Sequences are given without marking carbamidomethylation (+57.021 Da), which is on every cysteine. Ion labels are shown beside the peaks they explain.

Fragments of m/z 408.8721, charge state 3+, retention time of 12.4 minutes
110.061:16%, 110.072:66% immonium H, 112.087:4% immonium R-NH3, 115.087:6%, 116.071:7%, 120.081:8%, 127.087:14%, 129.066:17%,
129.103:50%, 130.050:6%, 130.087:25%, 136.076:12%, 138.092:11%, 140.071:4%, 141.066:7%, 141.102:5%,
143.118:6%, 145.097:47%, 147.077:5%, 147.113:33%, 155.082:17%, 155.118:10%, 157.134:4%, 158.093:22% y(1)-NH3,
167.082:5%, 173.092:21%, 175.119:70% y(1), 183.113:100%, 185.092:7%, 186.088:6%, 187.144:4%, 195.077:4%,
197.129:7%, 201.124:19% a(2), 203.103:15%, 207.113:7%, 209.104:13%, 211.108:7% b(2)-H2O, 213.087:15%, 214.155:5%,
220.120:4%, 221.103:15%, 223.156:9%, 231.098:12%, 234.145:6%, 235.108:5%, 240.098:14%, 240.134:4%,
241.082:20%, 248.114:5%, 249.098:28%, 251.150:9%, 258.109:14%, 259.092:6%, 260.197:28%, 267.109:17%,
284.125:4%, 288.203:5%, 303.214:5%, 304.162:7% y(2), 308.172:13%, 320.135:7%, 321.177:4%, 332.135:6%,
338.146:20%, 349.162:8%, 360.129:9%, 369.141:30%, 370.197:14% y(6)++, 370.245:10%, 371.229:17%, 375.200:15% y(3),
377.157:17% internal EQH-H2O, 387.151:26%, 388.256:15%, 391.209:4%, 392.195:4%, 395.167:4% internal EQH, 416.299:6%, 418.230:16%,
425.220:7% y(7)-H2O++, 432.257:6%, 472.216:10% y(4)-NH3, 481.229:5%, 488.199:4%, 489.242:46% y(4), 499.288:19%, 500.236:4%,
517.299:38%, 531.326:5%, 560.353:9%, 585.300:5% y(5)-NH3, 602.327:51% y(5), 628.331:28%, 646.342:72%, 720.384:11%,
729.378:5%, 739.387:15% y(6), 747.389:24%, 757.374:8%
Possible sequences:
1. EVEQHLNAER (99%)
Modifications: none
Molecular formula: C50H81N17O19
Calculated mass: 1223.5895 Da
Precursor mass error: +4.1 ppm
Bonds covered: 6 of 9
Protein: Testis-specific gene 10 protein (Tsga10, Q6NY15)
Position in protein: 465-474
Measured neutral mass: 1223.594 Da
Order taken from the database: E1-Q4

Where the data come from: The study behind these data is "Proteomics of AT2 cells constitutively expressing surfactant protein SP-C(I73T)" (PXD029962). The sample was taken from Mus musculus. Recorded for this sample: strain: C57BL/6J; material: isolated lung alveolar type 2 cells; genotype: wild type (WT/CreERT). Protein cleavage by trypsin. The peptide ions were fragmented by HCD; the mass spectrometer was Q Exactive HF.